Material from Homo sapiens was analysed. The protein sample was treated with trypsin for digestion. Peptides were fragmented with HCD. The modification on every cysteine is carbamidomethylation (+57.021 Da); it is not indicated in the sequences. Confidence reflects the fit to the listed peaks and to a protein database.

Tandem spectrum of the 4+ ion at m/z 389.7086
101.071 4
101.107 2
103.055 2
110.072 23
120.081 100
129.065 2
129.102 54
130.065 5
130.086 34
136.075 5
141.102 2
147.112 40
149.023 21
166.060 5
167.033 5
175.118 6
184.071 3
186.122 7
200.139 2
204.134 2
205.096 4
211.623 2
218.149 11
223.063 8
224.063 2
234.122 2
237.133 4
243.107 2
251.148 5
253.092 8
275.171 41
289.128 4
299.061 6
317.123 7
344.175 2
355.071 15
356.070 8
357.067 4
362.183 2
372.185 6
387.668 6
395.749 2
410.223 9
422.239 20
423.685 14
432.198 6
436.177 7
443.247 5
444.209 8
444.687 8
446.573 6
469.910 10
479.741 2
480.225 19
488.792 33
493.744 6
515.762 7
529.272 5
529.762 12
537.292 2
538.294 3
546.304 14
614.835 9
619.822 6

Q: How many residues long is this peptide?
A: It contains 13 residues.

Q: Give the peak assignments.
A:
- 101.071: int. GA-CO
- 101.107: imm(K)
- 110.072: imm(H)
- 120.081: imm(F)
- 129.065: int. GA
- 129.102: y1-H2O
- 130.086: y1-NH3
- 147.112: y1
- 200.139: y2-H2O
- 205.096: int. FG
- 211.623: y4++
- 218.149: y2
- 237.133: int. VH
- 253.092: int. HD
- 275.171: y3
- 395.749: y7++
- 410.223: y10+++
- 422.239: y4
- 443.247: y11+++
- 488.792: y8++
- 537.292: y9-H2O++
- 546.304: y9++
- 614.835: y10++

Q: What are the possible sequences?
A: NNVHDWRLVFGAK (confidence 99%)

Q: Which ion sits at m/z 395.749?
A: You are looking at y7++ at m/z 395.749, which corresponds to the last 7 residues (RLVFGAK), charge 2+.

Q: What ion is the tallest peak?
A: The identity of the m/z 120.081 peak is imm(F): the immonium ion of phenylalanine.